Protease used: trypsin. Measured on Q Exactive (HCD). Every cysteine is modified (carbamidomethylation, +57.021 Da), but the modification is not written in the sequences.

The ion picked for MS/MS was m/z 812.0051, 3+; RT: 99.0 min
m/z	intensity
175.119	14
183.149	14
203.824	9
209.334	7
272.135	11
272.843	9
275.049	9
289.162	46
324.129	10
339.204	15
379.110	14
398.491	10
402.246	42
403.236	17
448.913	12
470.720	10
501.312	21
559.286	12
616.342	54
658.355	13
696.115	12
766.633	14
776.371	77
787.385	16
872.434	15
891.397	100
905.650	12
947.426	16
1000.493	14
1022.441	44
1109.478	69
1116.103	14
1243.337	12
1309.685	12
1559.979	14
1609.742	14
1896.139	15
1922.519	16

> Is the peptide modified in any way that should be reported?
No reportable modification.

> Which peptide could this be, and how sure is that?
{"YGPIQVECMSCSMDCDVINR": 0.99}

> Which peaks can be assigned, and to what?
y1: 175.12
y2-NH3: 272.14
y2: 289.16
internal-PIQ: 339.20
internal-CMS: 379.11
y3: 402.25
y4: 501.31
b5: 559.29
y5: 616.34
b6: 658.36
y6: 776.37
y7: 891.40
b8: 947.43
y8: 1022.44
y9: 1109.48

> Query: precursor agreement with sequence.
The calculated value is m/z 812.0037, and the resulting error is +1.8 ppm.

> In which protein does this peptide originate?
Receptor-type tyrosine-protein phosphatase kappa (Ptprk, P35822), residues 1312 to 1331.